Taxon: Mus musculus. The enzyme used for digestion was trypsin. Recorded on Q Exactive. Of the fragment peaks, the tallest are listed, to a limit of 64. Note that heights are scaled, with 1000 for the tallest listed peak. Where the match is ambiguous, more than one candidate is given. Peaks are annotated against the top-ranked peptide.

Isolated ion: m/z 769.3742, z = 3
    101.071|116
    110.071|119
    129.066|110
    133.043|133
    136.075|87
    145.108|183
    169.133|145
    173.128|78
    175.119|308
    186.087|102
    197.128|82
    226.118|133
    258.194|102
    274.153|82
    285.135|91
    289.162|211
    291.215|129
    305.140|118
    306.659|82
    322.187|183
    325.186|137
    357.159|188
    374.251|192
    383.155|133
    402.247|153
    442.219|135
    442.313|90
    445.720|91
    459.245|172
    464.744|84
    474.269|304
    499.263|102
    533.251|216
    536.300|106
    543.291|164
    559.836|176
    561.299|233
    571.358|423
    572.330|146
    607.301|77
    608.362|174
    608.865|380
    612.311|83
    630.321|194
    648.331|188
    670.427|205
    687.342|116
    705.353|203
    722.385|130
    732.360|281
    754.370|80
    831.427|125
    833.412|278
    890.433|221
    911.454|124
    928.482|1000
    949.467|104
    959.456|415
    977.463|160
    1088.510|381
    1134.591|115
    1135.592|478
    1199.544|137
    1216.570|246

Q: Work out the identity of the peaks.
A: 175.119 = y1 | 322.187 = y2 | 459.245 = y3 | 572.330 = y4 | 732.360 = y5 | 831.427 = y6 | 928.482 = y7 | 464.744 = y7++ | 1088.510 = y8 | 1216.570 = y9 | 258.194 = b1 | 474.269 = b3 | 561.299 = b4 | 648.331 = b5 | 705.353 = b6 | 833.412 = b7 | 890.433 = b8 | 977.463 = b9 | 442.219 = y3-NH3 | 911.454 = y7-NH3 | 1199.544 = y9-NH3 | 543.291 = b4-H2O | 630.321 = b5-H2O | 687.342 = b6-H2O | 959.456 = b9-H2O | 949.467 = a9 | 169.133 = internal PV-CO | 186.087 = internal GQ | 197.128 = internal PV | 285.135 = internal HF | 357.159 = internal C(+57.02)PV | 607.301 = internal PVC(+57.02)LH | 754.370 = internal PVC(+57.02)LHF | 101.071 = imm Q | 110.071 = imm H | 133.043 = imm C(cam) | 145.108 = whole tag

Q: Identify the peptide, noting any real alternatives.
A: (+144.10)-LSESSGQGSIQC(+57.02)PVC(+57.02)LHFR (99%)